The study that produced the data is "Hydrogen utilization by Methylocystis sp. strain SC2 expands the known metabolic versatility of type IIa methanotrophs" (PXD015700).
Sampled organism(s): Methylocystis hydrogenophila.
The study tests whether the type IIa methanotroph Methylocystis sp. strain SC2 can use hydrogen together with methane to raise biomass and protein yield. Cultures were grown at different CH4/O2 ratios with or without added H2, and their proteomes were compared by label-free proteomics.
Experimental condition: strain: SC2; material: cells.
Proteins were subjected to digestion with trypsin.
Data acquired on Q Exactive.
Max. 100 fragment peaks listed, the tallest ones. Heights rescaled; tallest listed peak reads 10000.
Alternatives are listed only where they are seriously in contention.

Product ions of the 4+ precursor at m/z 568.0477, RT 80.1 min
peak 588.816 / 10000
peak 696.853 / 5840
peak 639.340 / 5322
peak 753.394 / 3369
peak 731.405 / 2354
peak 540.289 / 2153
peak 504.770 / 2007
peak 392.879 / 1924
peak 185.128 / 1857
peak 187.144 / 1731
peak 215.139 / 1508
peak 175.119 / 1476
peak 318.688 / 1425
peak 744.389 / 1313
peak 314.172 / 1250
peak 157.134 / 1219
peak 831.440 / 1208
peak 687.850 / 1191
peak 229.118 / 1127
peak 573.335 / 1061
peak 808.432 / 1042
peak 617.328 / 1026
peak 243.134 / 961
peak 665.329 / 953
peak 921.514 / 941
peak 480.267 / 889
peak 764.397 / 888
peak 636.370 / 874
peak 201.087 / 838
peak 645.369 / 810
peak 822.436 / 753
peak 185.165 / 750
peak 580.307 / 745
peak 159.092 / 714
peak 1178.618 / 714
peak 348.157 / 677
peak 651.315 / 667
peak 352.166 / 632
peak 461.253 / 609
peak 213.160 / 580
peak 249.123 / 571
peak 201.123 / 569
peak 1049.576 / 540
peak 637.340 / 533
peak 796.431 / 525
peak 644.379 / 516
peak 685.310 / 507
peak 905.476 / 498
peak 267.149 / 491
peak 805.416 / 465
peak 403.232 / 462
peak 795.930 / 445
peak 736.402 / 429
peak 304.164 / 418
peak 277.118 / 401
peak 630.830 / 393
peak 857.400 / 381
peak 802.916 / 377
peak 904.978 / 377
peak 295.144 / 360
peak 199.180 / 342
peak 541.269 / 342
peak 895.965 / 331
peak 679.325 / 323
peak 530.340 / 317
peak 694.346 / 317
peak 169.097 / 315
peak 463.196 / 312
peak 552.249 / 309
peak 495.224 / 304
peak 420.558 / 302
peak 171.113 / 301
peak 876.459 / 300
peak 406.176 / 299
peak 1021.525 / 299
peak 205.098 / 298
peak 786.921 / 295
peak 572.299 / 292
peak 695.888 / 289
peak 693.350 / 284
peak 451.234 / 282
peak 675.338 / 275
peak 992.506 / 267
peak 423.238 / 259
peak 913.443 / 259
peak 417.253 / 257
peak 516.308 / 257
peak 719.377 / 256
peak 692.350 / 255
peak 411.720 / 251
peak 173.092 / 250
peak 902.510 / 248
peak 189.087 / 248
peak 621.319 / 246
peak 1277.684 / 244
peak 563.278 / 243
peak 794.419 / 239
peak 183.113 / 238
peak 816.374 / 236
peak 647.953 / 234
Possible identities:
1) IAEFFGVLDTPASVADRPHAR | 50%
2) IAEFFGVIDTPASVADRPHAR | 50%
The sequence fits with Ile and with Leu.
Fragment annotation, assuming the first:
175.119,y1
480.267,y4
636.370,y5
318.688,y5++
822.436,y7
411.720,y7++
461.253,y8++
504.770,y9++
540.289,y10++
588.816,y11++
392.879,y11+++
639.340,y12++
696.853,y13++
753.394,y14++
831.440,y16++
904.978,y17++
185.128,b2
314.172,b3
665.329,b6
764.397,b7
992.506,b9
580.307,y11-NH3++
630.830,y12-NH3++
687.850,y13-H2O++
744.389,y14-H2O++
794.419,y15-NH3++
895.965,y17-H2O++
157.134,a2
736.402,a7
169.097,PA internal
171.113,VA internal
173.092,AE-CO internal
185.165,VL-CO internal
201.087,AE internal
201.123,LD-CO internal
205.098,FG internal
213.160,VL internal
229.118,LD internal
249.123,EF-CO internal
267.149,FF-CO internal
277.118,EF internal
295.144,FF internal
304.164,FGV internal
348.157,AEF internal
352.166,FFG internal
451.234,FFGV internal
495.224,AEFF internal
905.476,y17++ iso1
Likely co-fragmented peptide: IEALVEQLYDINKR (3+, m/z 568.65): b2 243.134, y4 530.340, y5 645.369, y6 808.432, y7 921.514, y8 1049.576, y9 1178.618, y10 1277.684